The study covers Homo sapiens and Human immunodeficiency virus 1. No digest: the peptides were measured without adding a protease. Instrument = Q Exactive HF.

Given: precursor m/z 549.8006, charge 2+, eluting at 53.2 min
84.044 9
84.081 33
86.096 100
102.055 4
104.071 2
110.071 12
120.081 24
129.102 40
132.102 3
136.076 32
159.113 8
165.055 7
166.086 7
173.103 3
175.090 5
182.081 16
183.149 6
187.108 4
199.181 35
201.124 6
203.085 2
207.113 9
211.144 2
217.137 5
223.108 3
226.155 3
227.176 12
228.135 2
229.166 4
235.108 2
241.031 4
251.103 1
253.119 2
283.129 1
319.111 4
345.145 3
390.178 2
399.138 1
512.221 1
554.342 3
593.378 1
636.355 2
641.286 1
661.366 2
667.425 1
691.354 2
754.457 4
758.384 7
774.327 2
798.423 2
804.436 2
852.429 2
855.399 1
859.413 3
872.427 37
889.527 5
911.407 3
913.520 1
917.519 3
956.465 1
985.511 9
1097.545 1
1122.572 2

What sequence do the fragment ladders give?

Precursor neutral mass is 1097.587 Da (m/z 549.8006, charge state 2+).

The y ions, taken from the C-terminus, build up from water plus a proton (19.018):
y1 182.081: +163.063 = Y
y2 345.145: +163.064 = Y
y? 758.384: +413.239 = an unread stretch
y? 872.427: +114.043 = N
y? 985.511: +113.084 = L/I
Going from the last y ion to the whole peptide (MH+): 113.08 = L/I

b ions, from the N-terminus, starting at a proton (1.007):
b2 227.176: +226.169 = tentatively L/I + L/I
b? 554.342: +327.166 = an unread stretch
b? 667.425: +113.083 = L/I
b? 754.457: +87.032 = S
b? 917.519: +163.062 = Y
Last b ion to whole peptide (MH+, less water): 163.06 = Y

From b 554.342, y 758.384 and the neutral mass: 213.12 = a mass that would fit G + R, or N + V

These steps get as far as LLN<gap 213.12>LSYY, leaving the gaps open. Any L could be I.

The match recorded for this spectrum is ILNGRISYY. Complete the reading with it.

213.12 = GR (calculated 213.123)
The peptide's calculated mass is 1097.587 Da.

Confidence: very strong
What each peak is:
182.081,y1+
345.145,y2+
758.384,y6+
872.427,y7+
985.511,y8+
227.176,b2+
554.342,b5+
667.425,b6+
754.457,b7+
917.519,b8+
855.399,y7-NH3+
199.181,a2+
889.527,a8+
201.124,int. IS
223.108,int. SY-CO
228.135,int. LN
251.103,int. SY
86.096,L/I immonium
136.076,Y immonium